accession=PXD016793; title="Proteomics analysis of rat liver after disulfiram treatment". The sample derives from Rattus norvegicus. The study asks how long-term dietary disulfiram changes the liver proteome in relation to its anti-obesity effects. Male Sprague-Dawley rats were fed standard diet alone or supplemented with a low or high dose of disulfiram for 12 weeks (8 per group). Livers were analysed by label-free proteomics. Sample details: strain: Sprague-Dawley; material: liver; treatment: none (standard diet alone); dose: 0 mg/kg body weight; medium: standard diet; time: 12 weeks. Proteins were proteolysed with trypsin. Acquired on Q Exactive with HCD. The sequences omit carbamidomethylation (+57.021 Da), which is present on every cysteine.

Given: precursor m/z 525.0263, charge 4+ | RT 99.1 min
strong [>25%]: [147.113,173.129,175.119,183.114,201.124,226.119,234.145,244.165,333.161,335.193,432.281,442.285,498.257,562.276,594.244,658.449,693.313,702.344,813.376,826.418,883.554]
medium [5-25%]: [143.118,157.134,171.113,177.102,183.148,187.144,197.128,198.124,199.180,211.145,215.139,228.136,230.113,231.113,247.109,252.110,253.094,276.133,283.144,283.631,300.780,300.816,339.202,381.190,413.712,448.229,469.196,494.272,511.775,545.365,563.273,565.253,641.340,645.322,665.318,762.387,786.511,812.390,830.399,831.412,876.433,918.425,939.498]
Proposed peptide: KDHIFQGLTQVQGFYTSK (99%)
Modified residues: none; Theoretical neutral mass: 2096.0691 Da; Explained intensity: 35%; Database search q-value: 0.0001; From protein: Dihydropyrimidine dehydrogenase [NADP(+)] (Dpyd, O89000); Location: 290-307; Residues whose order the peaks leave open: K1-H3, Q6-G7, T9-V11
Annotation: y1 at 147.113 | y2 at 234.145 | y3 at 335.193 | y4 at 498.257 | y5 at 645.322 | y6 at 702.344 | y7 at 830.399 | b3 at 381.190 | b4 at 494.272 | b5 at 641.340 | b7 at 826.418 | b7^2 at 413.712 | b8 at 939.498 | y7-18 at 812.390 | y7-17 at 813.376 | b2-18 at 226.119 | b9-18^2 at 511.775
Probable co-eluting peptide: AGPHCAVPQLIATLK, 3+, precursor 525.96. Ions: y4 at 432.281 | y5 at 545.365 | b6 at 594.244 | y6 at 658.449 | b7 at 693.313 | y7 at 786.511 | y8 at 883.554 | b9 at 918.425